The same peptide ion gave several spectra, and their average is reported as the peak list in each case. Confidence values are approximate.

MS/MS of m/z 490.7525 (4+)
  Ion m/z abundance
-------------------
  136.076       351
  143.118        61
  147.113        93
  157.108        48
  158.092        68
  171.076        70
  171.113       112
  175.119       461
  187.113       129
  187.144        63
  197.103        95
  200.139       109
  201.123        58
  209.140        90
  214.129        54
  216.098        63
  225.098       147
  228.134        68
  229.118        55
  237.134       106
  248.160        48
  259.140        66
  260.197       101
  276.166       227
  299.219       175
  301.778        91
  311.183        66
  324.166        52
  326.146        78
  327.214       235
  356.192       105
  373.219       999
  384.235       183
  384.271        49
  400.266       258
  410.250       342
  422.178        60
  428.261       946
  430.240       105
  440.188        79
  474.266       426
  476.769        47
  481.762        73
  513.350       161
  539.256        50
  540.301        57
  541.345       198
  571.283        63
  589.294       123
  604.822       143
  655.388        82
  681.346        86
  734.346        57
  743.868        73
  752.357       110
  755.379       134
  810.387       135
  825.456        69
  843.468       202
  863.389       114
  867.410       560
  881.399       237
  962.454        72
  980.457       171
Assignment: RGITINTSHVEYDTPTR (99%)
Mods: none; Elemental formula: C83H134N26O29; Explained intensity: 79%
Fragment matches:
* 136.076 = imm. Y
* 143.118 = int. GI-CO
* 157.108 = y1-H2O
* 158.092 = y1-NH3
* 171.113 = int. GI
* 175.119 = y1
* 187.113 = y3++
* 197.103 = b2-NH3
* 200.139 = int. IN-CO
* 201.123 = int. VE-CO
* 209.140 = int. HV-CO
* 214.129 = b2
* 216.098 = int. NT
* 225.098 = int. SH
* 228.134 = int. IN
* 229.118 = int. VE
* 237.134 = int. HV
* 259.140 = y2-NH3
* 276.166 = y2
* 299.219 = a3
* 324.166 = int. SHV
* 326.146 = int. TSH
* 327.214 = b3
* 356.192 = y3-NH3
* 373.219 = y3
* 400.266 = a4
* 410.250 = b4-H2O
* 428.261 = b4
* 440.188 = int. NTSH
* 474.266 = y4
* 481.762 = b9-H2O++
* 513.350 = a5
* 540.301 = b10++
* 541.345 = b5
* 571.283 = y5-H2O
* 589.294 = y5
* 604.822 = b11++
* 655.388 = b6
* 734.346 = y6-H2O
* 743.868 = b13++
* 752.357 = y6
* 825.456 = b8-H2O
* 843.468 = b8
* 863.389 = y7-H2O
* 881.399 = y7
* 962.454 = y8-H2O

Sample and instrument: Source organism: Escherichia coli. Frag. method: HCD.